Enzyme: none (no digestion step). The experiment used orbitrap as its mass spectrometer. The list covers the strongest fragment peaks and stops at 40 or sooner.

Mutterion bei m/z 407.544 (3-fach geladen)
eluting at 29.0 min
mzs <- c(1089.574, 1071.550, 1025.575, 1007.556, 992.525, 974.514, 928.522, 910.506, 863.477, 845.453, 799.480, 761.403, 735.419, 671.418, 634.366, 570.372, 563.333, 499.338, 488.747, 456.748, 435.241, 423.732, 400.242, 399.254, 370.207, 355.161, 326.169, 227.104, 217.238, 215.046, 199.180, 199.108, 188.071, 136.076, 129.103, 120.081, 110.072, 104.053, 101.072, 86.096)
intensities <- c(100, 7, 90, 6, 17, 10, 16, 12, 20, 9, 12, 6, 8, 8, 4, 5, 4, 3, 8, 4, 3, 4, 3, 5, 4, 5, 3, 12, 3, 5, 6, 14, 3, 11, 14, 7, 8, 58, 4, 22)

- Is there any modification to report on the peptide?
  Yes. To report: oxidation on M9.

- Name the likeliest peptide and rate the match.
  {"MPEQTAKRM(+15.99)L": "very high"}

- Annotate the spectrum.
  86.096,imm(L/I)
101.072,imm(Q)
104.053,imm(M)
199.108,int PE-CO
227.104,int PE
355.161,int PEQ
423.732,y7-NH3 2+
435.241,y3
499.338,y4-CH4SO
563.333,y4
570.372,y5-CH4SO
634.366,y5
671.418,y6-CH4SO
735.419,y6
799.480,y7-CH4SO
863.477,y7
928.522,y8-CH4SO
974.514,y8-H2O
992.525,y8
1025.575,y9-CH4SO
1089.574,y9